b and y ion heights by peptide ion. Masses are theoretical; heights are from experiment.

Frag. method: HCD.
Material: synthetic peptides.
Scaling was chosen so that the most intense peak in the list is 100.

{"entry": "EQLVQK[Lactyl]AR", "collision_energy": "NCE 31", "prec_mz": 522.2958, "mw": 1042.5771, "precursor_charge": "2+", "mass": [175.119, 246.156, 258.108, 287.669, 337.203, 371.193, 393.745, 446.272, 470.261, 574.331, 673.399, 786.483, 798.436, 869.473, 914.542], "int": [23, 18, 34, 4, 4, 13, 2, 31, 1, 100, 61, 62, 1, 1, 1], "ann": ["y(1)+", "y(2)+", "b(2)+", "y(4)++", "y(5)++", "b(3)+", "y(6)++", "y(3)+", "b(4)+", "y(4)+", "y(5)+", "y(6)+", "b(6)+", "b(7)+", "y(7)+"]}

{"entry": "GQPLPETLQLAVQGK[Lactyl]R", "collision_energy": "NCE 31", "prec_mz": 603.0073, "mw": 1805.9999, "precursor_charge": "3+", "mass": [175.119, 186.087, 283.140, 365.714, 396.224, 422.256, 432.257, 486.285, 560.315, 622.320, 659.383, 706.399, 730.421, 811.467, 843.505, 875.497, 964.510, 971.563, 1077.594, 1084.647, 1185.695, 1411.790], "int": [88, 100, 20, 12, 23, 2, 79, 13, 68, 3, 66, 37, 88, 22, 57, 3, 8, 37, 4, 8, 2, 5], "ann": ["y(1)+", "b(2)+", "b(3)+", "y(6)++", "b(4)+", "y(7)++", "y(3)+", "y(8)++", "y(4)+", "b(6)+", "y(5)+", "y(12)++", "y(6)+", "y(14)++", "y(7)+", "y(15)++", "b(9)+", "y(8)+", "b(10)+", "y(9)+", "y(10)+", "y(12)+"]}

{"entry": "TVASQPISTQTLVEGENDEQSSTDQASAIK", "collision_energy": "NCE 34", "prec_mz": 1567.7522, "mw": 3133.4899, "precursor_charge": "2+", "mass": [147.113, 201.123, 260.197, 272.160, 331.234, 418.266, 487.251, 489.303, 617.362, 732.389, 833.436, 1007.500], "int": [17, 100, 23, 56, 22, 42, 49, 21, 59, 30, 38, 39], "ann": ["y(1)+", "b(2)+", "y(2)+", "b(3)+", "y(3)+", "y(4)+", "b(5)+", "y(5)+", "y(6)+", "y(7)+", "y(8)+", "y(10)+"]}